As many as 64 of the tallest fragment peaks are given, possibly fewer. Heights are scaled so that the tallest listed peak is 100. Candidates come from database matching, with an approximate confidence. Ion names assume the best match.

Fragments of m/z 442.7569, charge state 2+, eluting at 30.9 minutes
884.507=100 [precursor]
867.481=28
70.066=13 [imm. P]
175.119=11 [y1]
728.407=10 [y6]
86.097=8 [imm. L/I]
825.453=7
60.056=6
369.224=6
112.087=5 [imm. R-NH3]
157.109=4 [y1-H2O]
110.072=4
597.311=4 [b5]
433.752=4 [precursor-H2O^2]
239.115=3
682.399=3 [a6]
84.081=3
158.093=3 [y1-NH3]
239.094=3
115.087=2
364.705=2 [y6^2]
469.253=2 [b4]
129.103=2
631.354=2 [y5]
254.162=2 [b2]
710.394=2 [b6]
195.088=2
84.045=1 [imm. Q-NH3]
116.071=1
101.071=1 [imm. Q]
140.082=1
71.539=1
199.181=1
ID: RPSQQLR
Conf.: secure, 98%
Molecular formula: C36H65N15O11
Monoisotopic mass: 883.4988 Da
Mass error: +0.5 ppm
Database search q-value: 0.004
Source protein: Beta-galactosidase (lacZ, P00722)
Species: Escherichia coli
Measured neutral mass: 883.499 Da
Peptide ends: one end was not made by the enzyme
Residues whose order the peaks leave open: S3-Q4

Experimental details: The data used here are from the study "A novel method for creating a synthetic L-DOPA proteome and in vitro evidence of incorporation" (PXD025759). The material is from Homo sapiens. Experimental condition: strain: SH-SY5Y; material: cell lysate tryptic digest (pooled, untreated cells); treatment: tyrosinase conversion; dose: tyrosinase:peptide 2:1. Digest: trypsin. The instrument used was Q Exactive.